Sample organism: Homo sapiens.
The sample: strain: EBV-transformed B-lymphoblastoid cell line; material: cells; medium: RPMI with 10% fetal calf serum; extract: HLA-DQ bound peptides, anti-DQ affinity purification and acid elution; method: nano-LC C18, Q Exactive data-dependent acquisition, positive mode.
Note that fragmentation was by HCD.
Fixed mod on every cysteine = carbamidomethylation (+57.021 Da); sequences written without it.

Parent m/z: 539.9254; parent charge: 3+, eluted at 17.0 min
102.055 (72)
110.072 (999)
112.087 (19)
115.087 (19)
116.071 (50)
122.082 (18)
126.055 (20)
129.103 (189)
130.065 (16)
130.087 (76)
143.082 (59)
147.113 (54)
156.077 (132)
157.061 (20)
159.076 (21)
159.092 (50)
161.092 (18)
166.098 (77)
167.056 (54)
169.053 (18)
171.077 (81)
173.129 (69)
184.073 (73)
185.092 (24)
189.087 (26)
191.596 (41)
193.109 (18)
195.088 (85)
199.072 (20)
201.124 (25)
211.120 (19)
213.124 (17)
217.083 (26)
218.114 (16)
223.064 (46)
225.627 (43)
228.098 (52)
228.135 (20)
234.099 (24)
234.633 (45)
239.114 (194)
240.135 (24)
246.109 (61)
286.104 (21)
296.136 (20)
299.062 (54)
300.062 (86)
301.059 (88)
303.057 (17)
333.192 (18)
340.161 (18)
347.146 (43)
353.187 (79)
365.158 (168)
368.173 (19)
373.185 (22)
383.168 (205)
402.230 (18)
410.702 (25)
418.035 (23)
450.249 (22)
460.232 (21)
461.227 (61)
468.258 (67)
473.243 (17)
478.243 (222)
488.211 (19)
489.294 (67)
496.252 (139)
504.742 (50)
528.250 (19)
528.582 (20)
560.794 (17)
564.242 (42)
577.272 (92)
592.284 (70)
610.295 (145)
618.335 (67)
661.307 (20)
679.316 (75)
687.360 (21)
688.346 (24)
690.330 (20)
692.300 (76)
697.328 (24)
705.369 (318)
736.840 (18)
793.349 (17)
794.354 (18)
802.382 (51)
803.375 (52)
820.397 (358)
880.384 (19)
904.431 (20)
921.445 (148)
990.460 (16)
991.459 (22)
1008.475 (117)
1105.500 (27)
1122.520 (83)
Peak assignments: 147.113 is y1 +K; 333.192 is y2 +W; 489.294 is y3 +R; 618.335 is y4 +E; 705.369 is y5 +S; 353.187 is y5++; 820.397 is y6 +D; 410.702 is y6++; 921.445 is y7 +T; 461.227 is y7++; 1008.475 is y8 +S; 504.742 is y8++; 1122.520 is y9 +N; 690.330 is y12++ +GSI; 239.114 is b2 +HT; 296.136 is b3 +G; 383.168 is b4 +S; 496.252 is b5 +I; 610.295 is b6 +N; 697.328 is b7 +S; 129.103 is y1-H2O; 130.087 is y1-NH3; 687.360 is y5-H2O; 688.346 is y5-NH3; 802.382 is y6-H2O; 803.375 is y6-NH3; 990.460 is y8-H2O; 991.459 is y8-NH3; 1105.500 is y9-NH3; 365.158 is b4-H2O; 478.243 is b5-H2O; 592.284 is b6-H2O; 679.316 is b7-H2O; 340.161 is b7-H2O++; 211.120 is a2; 468.258 is a5; 159.076 is internal-TG; 161.092 is internal-ST-CO; 171.077 is internal-ST-H2O; 173.129 is internal-SI-CO; 189.087 is internal-ST; 199.072 is internal-TD-H2O; 201.124 is internal-SI; 217.083 is internal-TD; 228.098 is internal-TGS-H2O; 228.135 is internal-IN; 246.109 is internal-TGS; 373.185 is internal-SER; 488.211 is internal-DSER; 102.055 is immonium E; 110.072 is immonium H; 112.087 is immonium R-NH3; 159.092 is immonium W
Matches:
1. HTGSINSTDSERWK (confidence 99%)
Monoisotopic mass: 1616.7543 Da | Mass error: +0.0 ppm | Bond coverage: 12 of 13 | From protein: Transmembrane protein adipocyte-associated 1 (TPRA1, Q86W33) | Location: 356-369 | Organism: Homo sapiens | Observed mass: 1616.754 Da